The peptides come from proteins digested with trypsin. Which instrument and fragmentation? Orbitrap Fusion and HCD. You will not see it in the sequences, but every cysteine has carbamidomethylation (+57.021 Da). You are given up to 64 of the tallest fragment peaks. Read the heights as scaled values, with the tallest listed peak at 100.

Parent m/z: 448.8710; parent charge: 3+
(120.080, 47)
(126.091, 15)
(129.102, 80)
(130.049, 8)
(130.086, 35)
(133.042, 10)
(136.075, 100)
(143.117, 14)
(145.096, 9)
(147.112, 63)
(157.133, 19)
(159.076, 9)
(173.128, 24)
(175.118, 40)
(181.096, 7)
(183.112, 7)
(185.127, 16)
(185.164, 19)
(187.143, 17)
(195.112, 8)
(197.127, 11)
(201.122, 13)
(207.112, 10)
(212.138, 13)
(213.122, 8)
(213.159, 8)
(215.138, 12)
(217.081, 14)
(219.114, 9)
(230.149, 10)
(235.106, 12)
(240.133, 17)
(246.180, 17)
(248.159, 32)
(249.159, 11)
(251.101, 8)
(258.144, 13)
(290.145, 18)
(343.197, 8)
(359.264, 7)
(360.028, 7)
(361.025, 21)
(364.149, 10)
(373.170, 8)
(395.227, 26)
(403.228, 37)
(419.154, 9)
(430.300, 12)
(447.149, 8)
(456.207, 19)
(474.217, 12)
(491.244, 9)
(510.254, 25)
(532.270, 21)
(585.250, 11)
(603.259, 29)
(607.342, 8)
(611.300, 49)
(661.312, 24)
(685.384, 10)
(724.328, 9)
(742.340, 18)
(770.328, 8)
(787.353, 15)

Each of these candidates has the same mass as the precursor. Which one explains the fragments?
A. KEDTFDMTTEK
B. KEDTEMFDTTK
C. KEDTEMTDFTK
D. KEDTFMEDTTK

Candidate C, KEDTEMTDFTK.

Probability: 0.99
Peak annotations:
y1	147.112
y2	248.159
y3	395.227
y4	510.254
y5	611.300
y6	742.340
b2	258.144
b3	373.170
b4	474.217
b5	603.259
y1-H2O	129.102
y1-NH3	130.086
y6-H2O	724.328
b2-H2O	240.133
b4-H2O	456.207
b5-H2O	585.250
a2	230.149
internal TDF	364.149
Imm-F	120.080